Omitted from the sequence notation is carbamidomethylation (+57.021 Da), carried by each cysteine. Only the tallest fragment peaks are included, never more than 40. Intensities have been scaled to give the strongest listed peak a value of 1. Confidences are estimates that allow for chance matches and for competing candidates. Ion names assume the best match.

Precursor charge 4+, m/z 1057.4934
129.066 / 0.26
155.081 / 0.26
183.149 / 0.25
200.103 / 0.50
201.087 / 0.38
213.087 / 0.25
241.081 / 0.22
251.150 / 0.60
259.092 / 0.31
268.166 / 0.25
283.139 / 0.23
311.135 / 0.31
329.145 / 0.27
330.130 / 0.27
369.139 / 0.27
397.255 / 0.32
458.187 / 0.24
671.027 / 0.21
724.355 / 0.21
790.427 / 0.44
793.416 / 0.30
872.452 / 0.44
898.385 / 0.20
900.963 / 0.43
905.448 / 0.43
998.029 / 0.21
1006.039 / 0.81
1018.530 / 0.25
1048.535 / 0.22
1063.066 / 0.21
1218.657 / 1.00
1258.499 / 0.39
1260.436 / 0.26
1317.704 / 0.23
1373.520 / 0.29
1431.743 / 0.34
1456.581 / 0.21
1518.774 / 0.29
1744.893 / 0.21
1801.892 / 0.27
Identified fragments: 129.066 -> b2, 155.081 -> int GP, 200.103 -> b3, 201.087 -> int AE, 241.081 -> int EE-H2O, 251.150 -> int HL, 259.092 -> int EE, 268.166 -> int PLG, 283.139 -> int GPQ, 311.135 -> b4-H2O, 329.145 -> b4, 330.130 -> int AEE, 397.255 -> y3, 458.187 -> b5, 671.027 -> y18+++, 790.427 -> y6, 872.452 -> y15++, 900.963 -> y16++, 905.448 -> y7, 1006.039 -> y18++, 1018.530 -> y8, 1218.657 -> y10, 1317.704 -> y11, 1431.743 -> y12, 1518.774 -> y13
Ranking:
* GAAEEEQQDSGSEPRGDEDDIPLGPQSNVSLLDQHQHLK selected as M+1	90%
Theoretical neutral mass: 4224.9432 Da
Share of listed intensity explained: 71%
Protein: Probable ATP-dependent RNA helicase DDX41 (DDX41, Q9UJV9)
Protein positions: 57-95
Species: Homo sapiens
Neutral mass: 4225.944 Da (M+1 peak)
Order not shown by the fragments: G1-A2, E6-I21, P22-L23, P25-Q26, S30-L31, Q34-Q36, H37-K39

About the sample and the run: Sample from Homo sapiens. Peptides were produced with trypsin as the protease. Peptide fragmentation: HCD.